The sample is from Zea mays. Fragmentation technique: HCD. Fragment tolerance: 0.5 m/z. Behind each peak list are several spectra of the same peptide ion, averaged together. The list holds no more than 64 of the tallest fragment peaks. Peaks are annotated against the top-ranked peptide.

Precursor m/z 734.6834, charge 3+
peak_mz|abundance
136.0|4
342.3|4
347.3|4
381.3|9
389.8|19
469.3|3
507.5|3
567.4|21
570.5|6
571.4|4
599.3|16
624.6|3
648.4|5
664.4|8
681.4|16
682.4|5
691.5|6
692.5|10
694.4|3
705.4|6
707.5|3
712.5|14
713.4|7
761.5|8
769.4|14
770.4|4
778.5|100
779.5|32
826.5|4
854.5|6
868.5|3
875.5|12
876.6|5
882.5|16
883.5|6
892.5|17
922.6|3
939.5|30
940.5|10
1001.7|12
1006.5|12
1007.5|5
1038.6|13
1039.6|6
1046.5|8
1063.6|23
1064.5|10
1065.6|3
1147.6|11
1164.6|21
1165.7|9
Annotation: {"347.3": "y3", "567.4": "y5", "681.4": "y6", "778.5": "y7", "389.8": "y7²⁺", "892.5": "y8", "1006.5": "y9", "1063.6": "y10", "1164.6": "y11", "599.3": "b5", "712.5": "b6", "769.4": "b7", "882.5": "b8", "939.5": "b9", "1038.6": "b10", "570.5": "b11²⁺", "664.4": "y6-NH3", "875.5": "y8-NH3", "1046.5": "y10-NH3", "1147.6": "y11-NH3", "694.4": "b6-H2O", "922.6": "b9-NH3", "854.5": "a8", "136.0": "imm. Y", "682.4": "y6 isotope", "713.4": "b6 isotope", "770.4": "b7 isotope", "779.5": "y7 isotope", "876.6": "y8-NH3 isotope", "883.5": "b8 isotope", "940.5": "b9 isotope", "1007.5": "y9 isotope", "1039.6": "b10 isotope", "1064.5": "y10 isotope", "1165.7": "y11 isotope"}
Top hit: ANM(ox)HELGLGVTGNNPNYGTAR (prob. 99%)
Modifications: oxidation on M3
Molecular formula: C91H144N30O32S
Theoretical neutral mass: 2201.0284 Da
Explained intensity: 85%
Cleavages seen: 13 of 20
Residues whose order the peaks leave open: A1-E5, Y17-G18, T19-R21